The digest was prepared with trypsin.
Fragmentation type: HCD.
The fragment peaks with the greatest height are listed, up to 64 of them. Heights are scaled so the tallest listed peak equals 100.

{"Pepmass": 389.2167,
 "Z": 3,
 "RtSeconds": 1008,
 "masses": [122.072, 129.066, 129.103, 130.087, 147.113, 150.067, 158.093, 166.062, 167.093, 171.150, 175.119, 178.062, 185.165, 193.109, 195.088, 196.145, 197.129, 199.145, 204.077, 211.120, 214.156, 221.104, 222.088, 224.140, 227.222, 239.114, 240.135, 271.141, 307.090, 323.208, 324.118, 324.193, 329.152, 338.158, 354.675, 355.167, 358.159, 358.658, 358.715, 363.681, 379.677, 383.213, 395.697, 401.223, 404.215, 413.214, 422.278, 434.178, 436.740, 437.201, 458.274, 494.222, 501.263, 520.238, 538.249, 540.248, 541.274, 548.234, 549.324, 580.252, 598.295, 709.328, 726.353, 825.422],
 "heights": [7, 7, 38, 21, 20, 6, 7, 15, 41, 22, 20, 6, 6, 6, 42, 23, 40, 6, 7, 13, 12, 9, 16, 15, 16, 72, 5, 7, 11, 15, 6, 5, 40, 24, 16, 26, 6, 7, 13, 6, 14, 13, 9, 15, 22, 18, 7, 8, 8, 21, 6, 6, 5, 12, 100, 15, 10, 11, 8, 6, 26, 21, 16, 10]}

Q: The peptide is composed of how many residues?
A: Residue count: 11.

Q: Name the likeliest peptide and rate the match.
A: QLVVQGHGAEK (confident, 99%)

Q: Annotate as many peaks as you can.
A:
129.103 y1-H2O+
130.087 y1-NH3+
147.113 y1+
214.156 a2+
224.140 b2-H2O+
271.141 y5++
323.208 b3-H2O+
324.193 b3-NH3+
354.675 y7-H2O++
355.167 y7-NH3++
363.681 y7++
383.213 p-H2O+++
401.223 b8-H2O++
404.215 y4+
413.214 y8++
422.278 b4-H2O+
436.740 b9-H2O++
501.263 b10-H2O++
541.274 y5+
598.295 y6+
709.328 y7-NH3+
726.353 y7+
825.422 y8+